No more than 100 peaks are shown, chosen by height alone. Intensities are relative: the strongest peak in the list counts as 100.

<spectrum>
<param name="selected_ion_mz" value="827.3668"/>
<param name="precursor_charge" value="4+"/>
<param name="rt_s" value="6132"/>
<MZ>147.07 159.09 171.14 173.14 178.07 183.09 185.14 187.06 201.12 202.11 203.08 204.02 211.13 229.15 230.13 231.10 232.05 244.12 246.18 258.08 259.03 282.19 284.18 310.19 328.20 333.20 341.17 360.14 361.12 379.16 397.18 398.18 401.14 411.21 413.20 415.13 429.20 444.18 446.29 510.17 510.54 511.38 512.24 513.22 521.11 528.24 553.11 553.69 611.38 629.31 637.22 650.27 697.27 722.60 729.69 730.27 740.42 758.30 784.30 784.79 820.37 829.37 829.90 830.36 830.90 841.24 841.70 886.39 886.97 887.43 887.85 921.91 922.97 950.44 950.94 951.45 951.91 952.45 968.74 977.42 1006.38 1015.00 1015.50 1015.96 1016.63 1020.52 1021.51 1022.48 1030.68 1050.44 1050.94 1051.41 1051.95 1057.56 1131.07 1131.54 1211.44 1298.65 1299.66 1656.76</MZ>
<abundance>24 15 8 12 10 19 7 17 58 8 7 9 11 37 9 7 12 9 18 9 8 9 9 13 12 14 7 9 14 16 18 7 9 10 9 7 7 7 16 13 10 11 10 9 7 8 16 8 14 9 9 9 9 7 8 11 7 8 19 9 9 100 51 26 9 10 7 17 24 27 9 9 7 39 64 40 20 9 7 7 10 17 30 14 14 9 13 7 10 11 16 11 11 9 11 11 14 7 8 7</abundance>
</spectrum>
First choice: EVVSLTEEC(+57.02)C(+57.02)AEGADPTC(+57.02)YDTRTSELSVK, near certain, 99%
Mass error: +0.2 ppm
Explained intensity: 39%
Bond coverage: 19 of 28
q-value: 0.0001
Protein: Vitamin D-binding protein (Gc, P21614)
Location: 66-94
Taxon: Mus musculus
Neutral mass: 3305.438 Da
Peaks accounted for: 147.07 y1 | 201.12 a2 | 211.13 b2-H2O | 229.15 b2 | 246.18 y2 | 310.19 b3-H2O | 328.20 b3 | 333.20 y3 | 397.18 b4-H2O | 398.18 b4-H2O isotope | 415.13 b4 | 429.20 y4-NH3 | 444.18 b8++ | 446.29 y4 | 528.24 b5 | 553.11 y14+++ | 611.38 b6-H2O | 629.31 b6 | 740.42 b7-H2O | 758.30 b7 | 829.37 y14++ | 886.39 y15++ | 887.43 b8 | 921.91 y16++ | 950.44 y17++ | 1015.00 y18++ | 1020.52 y9 | 1050.94 y19++ | 1298.65 y11 | 1656.76 y14

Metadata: The biological source of the sample is Mus musculus. Digestion: trypsin. Fragment masses are of low resolution, good to about 0.5 m/z.